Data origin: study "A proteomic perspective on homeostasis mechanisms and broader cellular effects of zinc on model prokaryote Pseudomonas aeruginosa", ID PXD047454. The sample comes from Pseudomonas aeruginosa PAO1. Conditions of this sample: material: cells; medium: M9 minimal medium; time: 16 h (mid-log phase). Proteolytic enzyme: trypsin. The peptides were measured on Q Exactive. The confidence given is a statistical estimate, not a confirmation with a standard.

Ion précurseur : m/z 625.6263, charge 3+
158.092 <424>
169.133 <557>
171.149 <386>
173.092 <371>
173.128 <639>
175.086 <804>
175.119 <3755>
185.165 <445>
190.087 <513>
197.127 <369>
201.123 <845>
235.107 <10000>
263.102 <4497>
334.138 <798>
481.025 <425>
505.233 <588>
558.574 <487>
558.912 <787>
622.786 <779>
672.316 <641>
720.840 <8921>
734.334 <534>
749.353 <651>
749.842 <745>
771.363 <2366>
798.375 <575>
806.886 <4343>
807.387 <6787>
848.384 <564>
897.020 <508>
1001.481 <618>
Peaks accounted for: none made
Match: no peptide assigned
Neutral mass: 1873.857 Da